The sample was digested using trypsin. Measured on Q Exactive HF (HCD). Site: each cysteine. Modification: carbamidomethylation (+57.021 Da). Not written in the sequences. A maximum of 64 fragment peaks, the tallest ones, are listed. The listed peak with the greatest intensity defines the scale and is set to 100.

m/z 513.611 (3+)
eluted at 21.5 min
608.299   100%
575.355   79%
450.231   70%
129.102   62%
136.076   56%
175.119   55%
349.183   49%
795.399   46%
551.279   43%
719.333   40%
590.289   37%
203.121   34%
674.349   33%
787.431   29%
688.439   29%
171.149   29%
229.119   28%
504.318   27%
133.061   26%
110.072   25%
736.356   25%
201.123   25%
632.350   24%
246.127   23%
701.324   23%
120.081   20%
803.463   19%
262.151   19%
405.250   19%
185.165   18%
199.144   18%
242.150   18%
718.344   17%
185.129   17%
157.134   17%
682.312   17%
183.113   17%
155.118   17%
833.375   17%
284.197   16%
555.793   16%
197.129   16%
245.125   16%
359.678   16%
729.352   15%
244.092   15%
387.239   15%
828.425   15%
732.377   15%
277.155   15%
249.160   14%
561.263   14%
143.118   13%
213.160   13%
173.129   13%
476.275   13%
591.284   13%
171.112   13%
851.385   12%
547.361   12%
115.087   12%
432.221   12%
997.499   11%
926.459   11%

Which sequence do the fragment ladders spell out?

In neutral form, the 3+ precursor at m/z 513.611 has a mass of 1537.811 Da.

y series | from C-terminus | start H2O + H+ (19.018):
y1 175.119: +156.101 = R
y2 262.151: +87.032 = S
y3 349.183: +87.032 = S
y4 450.231: +101.048 = T
y5 551.279: +101.048 = T
y6 608.299: +57.020 = G
y7 736.356: +128.057 = Q
y8 851.385: +115.029 = D
What is left from the last y ion to MH+: 687.43 = a gap (residues unknown)

b series, read from the N-terminus, beginning at a proton (1.007):
b? 405.250: +404.243 = a gap (residues unknown)
b? 504.318: +99.068 = V
b? 575.355: +71.037 = A
b? 688.439: +113.084 = L/I
b? 803.463: +115.024 = D

Partial sequence: <404.243>VALDQGTTSSR. L = Leu or Ile.

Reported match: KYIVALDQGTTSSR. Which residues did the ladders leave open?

404.243 Da is KYI, whose residues add up to 404.242.
Peptide mass: 1537.810 Da (calculated).

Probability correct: 0.99
Fragment assignments:
| m/z | ion |
|---|---|
| 175.12 | y1 |
| 262.15 | y2 |
| 349.18 | y3 |
| 450.23 | y4 |
| 551.28 | y5 |
| 608.30 | y6 |
| 736.36 | y7 |
| 851.39 | y8 |
| 405.25 | b3 |
| 504.32 | b4 |
| 575.36 | b5 |
| 688.44 | b6 |
| 803.46 | b7 |
| 245.13 | y2-NH3 |
| 432.22 | y4-H2O |
| 590.29 | y6-H2O |
| 718.34 | y7-H2O |
| 719.33 | y7-NH3 |
| 359.68 | y7-H2O^2+ |
| 833.38 | y8-H2O |
| 387.24 | b3-H2O |
| 674.35 | b13-NH3^2+ |
| 547.36 | a5 |
| 143.12 | int(VA-CO) |
| 157.13 | int(AL-CO) |
| 171.11 | int(VA) |
| 185.13 | int(AL) |
| 185.17 | int(IV-CO) |
| 201.12 | int(LD-CO) |
| 213.16 | int(IV) |
| 229.12 | int(LD) |
| 244.09 | int(DQ) |
| 249.16 | int(YI-CO) |
| 277.16 | int(YI) |
| 284.20 | int(IVA) |
| 136.08 | immonium Y |